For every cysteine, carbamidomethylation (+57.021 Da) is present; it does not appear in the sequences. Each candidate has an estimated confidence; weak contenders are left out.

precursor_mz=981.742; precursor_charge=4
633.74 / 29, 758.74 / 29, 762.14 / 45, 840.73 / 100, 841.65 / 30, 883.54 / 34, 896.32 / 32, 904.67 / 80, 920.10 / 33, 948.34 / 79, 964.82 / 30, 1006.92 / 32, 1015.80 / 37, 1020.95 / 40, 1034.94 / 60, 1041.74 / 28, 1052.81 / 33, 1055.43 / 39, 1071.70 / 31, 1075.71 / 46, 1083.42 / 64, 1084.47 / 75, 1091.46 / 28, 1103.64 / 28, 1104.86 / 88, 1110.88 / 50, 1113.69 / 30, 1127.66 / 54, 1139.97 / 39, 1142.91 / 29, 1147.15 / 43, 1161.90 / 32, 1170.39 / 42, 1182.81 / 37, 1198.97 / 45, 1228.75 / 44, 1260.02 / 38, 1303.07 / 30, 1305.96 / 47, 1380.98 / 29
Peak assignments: none
Putative peptide: none found

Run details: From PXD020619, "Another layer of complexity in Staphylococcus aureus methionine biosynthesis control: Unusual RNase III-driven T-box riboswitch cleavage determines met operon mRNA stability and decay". Species sampled: Staphylococcus aureus subsp. aureus str. Newman. Proteins were digested with trypsin. Fragmentation method: CID. Expect fragment mass errors of up to 0.5 m/z.